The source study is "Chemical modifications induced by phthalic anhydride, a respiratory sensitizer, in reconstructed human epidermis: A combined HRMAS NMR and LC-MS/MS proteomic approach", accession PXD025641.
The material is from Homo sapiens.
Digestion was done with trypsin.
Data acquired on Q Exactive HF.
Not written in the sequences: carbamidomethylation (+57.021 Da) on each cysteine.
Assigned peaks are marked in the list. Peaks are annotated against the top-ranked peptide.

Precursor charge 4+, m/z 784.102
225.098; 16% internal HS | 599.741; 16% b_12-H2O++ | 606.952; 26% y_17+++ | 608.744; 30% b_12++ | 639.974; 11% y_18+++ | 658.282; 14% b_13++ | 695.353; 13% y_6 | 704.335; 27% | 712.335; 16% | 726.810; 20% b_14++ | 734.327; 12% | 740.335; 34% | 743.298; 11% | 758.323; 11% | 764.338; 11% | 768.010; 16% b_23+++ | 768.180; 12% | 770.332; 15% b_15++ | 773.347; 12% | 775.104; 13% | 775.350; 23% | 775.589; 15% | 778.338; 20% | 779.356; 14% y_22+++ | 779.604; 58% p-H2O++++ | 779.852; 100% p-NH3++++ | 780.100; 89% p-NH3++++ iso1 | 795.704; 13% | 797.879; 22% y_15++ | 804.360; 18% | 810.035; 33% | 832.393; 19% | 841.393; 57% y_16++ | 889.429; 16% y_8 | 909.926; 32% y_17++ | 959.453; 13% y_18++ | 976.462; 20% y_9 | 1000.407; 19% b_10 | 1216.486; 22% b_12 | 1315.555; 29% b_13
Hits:
1) RGSGHSESSDSEVHSGVSHTHSGHTYGQAR | 0.90
Modifications: none
Matched intensity: 69%
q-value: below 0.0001
Source protein: Filaggrin-2 (FLG2, Q5D862)
Location: 2101-2130
Order taken from the database: R1-S8, S9-D10, S11-E12, G16-H21, T25-R30